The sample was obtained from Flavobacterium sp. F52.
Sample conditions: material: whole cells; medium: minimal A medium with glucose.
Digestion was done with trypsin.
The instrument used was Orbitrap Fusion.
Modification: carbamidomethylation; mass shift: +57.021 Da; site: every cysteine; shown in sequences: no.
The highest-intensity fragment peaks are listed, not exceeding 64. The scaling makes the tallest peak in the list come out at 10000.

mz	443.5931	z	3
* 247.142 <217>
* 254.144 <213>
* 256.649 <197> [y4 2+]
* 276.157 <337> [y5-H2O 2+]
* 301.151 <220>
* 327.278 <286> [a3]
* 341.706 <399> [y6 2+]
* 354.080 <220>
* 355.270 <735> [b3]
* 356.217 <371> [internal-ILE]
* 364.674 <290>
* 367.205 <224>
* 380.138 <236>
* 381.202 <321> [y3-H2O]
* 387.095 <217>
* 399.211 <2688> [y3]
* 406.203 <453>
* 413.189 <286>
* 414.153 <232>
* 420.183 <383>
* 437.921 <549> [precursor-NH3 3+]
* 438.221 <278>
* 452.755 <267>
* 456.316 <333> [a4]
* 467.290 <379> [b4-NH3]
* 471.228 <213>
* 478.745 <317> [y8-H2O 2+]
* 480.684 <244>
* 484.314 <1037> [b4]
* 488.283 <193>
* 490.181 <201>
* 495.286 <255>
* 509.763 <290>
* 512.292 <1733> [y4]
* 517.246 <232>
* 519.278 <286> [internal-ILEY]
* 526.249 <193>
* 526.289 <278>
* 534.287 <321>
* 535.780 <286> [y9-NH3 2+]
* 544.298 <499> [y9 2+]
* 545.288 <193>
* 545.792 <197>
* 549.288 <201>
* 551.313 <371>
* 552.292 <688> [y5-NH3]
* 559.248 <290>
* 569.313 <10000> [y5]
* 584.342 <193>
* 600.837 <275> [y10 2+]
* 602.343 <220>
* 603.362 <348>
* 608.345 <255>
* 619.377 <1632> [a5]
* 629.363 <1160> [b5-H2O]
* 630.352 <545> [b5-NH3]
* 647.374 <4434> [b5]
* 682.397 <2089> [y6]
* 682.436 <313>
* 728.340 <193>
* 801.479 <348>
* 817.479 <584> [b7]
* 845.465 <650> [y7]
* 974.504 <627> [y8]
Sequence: KILEYLGLSHR
Estimated confidence: near certain
PTMs: none
Error: -2.8 ppm
Intensity explained: 78%
Residues whose order the peaks leave open: S9-R11